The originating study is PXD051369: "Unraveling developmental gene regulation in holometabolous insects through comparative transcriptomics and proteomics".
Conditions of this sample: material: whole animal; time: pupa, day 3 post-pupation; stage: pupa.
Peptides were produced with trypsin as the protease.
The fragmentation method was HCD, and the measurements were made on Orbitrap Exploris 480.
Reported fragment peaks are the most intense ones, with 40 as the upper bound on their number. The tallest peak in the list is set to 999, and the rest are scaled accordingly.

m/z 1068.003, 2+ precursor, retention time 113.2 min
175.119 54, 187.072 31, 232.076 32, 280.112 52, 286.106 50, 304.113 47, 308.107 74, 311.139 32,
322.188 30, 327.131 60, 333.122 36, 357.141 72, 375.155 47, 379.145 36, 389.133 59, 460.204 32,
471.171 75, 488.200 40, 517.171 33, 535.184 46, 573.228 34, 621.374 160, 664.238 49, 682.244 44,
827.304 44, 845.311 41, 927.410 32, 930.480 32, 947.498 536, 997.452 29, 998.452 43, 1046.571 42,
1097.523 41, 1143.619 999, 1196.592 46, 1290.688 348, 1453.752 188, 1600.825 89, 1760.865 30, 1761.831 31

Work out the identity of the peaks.
y1 +R	175.119
y2 +F	322.188
y5 +SVI	621.374
y9	947.498
y10 +V	1046.571
y11 +P	1143.619
y12 +F	1290.688
y13 +Y	1453.752
y14 +F	1600.825
y15 +C[Carbamidomethyl]	1760.865
b3 +SDT	304.113
b4 +A	375.155
b5 +C[Carbamidomethyl]	535.184
b6 +F	682.244
b7 +Y	845.311
y9-NH3	930.480
b3-H2O	286.106
b4-H2O	357.141
b5-H2O	517.171
b6-H2O	664.238
b7-H2O	827.304
int(AC[Carbamidomethyl])	232.076
int(C[Carbamidomethyl]F-CO)	280.112
int(C[Carbamidomethyl]F)	308.107
int(FY)	311.139
int(PGGD)	327.131
int(TAC[Carbamidomethyl])	333.122
int(AC[Carbamidomethyl]F)	379.145
int(C[Carbamidomethyl]FY)	471.171

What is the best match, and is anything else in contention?
SDTAC[Carbamidomethyl]FYFPVPGGDSVIFR
Confidence in the match: 99%
Probable co-eluting peptide: ADSDVPNDILEEQLYNSVVVADYDSAVEK, charge 3, m/z 1066.51; its peaks: b2 187.072, b4 389.133, b5 488.200, b9 927.410, y9 997.452